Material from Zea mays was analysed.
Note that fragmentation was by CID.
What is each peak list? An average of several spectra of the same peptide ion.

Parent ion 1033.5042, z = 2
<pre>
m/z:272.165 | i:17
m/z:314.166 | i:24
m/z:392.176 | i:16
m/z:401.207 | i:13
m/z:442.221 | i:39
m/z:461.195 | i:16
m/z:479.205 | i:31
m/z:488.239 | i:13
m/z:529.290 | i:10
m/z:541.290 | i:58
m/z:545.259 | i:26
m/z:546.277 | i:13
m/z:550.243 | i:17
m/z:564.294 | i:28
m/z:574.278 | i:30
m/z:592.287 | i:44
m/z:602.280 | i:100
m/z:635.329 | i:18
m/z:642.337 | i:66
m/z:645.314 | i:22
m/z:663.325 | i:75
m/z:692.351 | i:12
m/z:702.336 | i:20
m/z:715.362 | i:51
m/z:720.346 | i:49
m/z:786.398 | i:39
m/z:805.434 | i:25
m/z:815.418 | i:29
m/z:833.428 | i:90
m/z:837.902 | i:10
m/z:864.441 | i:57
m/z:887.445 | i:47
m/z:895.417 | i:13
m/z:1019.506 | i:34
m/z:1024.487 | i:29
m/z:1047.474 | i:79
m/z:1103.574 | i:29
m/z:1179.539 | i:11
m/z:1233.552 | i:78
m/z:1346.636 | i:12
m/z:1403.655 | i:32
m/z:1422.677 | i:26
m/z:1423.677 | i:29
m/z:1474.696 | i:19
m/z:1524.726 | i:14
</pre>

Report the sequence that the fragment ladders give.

The precursor at m/z 1033.5042, charge 2+, has a neutral mass of 2064.994 Da.

The y series is read from the C-terminus and starts from water plus a proton (19.018):
y2 272.165: +253.147 = a mass that would fit P + R
y3 401.207: +129.042 = E
y4 488.239: +87.032 = S
y5 545.259: +57.020 = G
y6 602.280: +57.021 = G
y7 715.362: +113.082 = L/I
y8 786.398: +71.036 = A
y9 887.445: +101.047 = T
y(n) 1047.474: +160.029 = a mass that would fit C + G
y(n) 1233.552: +186.078 = W
y(n) 1346.636: +113.084 = L/I
y(n) 1403.655: +57.019 = G
y(n) 1474.696: +71.041 = A
From the last y ion up to MH+: 591.31 = a gap, not read here

In the b series, reading runs from the N-terminus and begins at a proton (1.007):
b(n) 392.176: +391.169 = a gap, not read here
b(n) 479.205: +87.029 = S
b(n) 592.287: +113.082 = L/I
b(n) 663.325: +71.038 = A
b(n) 720.346: +57.021 = G
b(n) 833.428: +113.082 = L/I
b(n) 1019.506: +186.078 = W
b(n) 1179.539: +160.033 = a mass that would fit C + G

These steps get as far as [391.169]SLAGLW[160.033]TALGGSE[253.147], leaving the gaps open. L = Leu or Ile.

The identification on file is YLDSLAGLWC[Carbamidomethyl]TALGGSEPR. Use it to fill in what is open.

YLD accounts for the 391.169 gap (calc. 391.174).
C[Carbamidomethyl] accounts for the 160.033 gap (calc. 160.031).
PR accounts for the 253.147 gap (calc. 253.154).
Total: 2064.994 Da calculated, 2064.994 Da from the precursor.

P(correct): 99%
What each peak is:
272.165: y_2
392.176: b_3
401.207: y_3
461.195: b_4-H2O
479.205: b_4
488.239: y_4
545.259: y_5
564.294: a_5
574.278: b_5-H2O
592.287: b_5
602.280: y_6
635.329: a_6
645.314: b_6-H2O
663.325: b_6
692.351: a_7
702.336: y_13^2
715.362: y_7
720.346: b_7
786.398: y_8
805.434: a_8
815.418: b_8-H2O
833.428: b_8
837.902: y_16^2
887.445: y_9
895.417: y_17^2
1019.506: b_9
1024.487: prec-H2O^2
1047.474: y_10
1179.539: b_10
1233.552: y_11
1346.636: y_12
1403.655: y_13
1474.696: y_14